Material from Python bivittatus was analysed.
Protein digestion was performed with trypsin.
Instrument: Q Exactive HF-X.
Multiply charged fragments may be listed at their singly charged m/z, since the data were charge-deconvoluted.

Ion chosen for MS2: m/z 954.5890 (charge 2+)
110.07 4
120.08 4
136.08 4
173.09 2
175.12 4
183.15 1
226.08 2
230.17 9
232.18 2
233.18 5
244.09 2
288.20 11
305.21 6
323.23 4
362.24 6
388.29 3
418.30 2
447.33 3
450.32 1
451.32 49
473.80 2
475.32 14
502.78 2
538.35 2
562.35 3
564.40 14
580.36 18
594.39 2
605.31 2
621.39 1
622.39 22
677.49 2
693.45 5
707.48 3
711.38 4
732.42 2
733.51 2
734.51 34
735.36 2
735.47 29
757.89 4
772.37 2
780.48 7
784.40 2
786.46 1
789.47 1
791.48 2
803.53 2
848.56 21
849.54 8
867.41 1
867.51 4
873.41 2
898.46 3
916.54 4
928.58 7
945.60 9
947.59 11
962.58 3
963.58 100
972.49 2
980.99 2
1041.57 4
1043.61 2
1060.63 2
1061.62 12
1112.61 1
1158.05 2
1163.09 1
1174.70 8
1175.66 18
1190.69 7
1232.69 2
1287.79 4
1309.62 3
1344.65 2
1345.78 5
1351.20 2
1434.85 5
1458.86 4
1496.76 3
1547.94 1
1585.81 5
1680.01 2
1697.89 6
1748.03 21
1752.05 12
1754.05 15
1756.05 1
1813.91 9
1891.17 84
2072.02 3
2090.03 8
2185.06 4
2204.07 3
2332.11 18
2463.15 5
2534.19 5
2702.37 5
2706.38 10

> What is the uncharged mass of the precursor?
Using (m/z − 1.00728) × 2, the mass is 1907.163 Da.

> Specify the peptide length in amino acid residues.
12 residues.

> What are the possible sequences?
(+304.21)-GLFIIDPNGIIK(+304.21)
Match probability: 0.90

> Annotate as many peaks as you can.
120.08 (F immonium), 305.21 (cleaved tag), 362.24 (b1), 447.33 (a2), 451.32 (y1), 475.32 (b2), 564.40 (y2), 594.39 (a3), 622.39 (b3), 677.49 (y3), 707.48 (a4), 734.51 (y4), 735.47 (b4), 848.56 (b5), 928.58 (y6-NH3), 945.60 (y6), 963.58 (b6), 1043.61 (y7-NH3), 1060.63 (b7)

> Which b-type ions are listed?
b1, b2, b3, b4, b5, b6 and b7.

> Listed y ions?
y1, y2, y3, y4 and y6.

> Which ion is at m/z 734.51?
Ion: y4. m/z: 734.51. Corresponds to the last 4 residues (GIIK), charge 1+.

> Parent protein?
Thioredoxin-dependent peroxide reductase, mitochondrial (PRDX3, A0A9F2QC88), residues 187 to 198.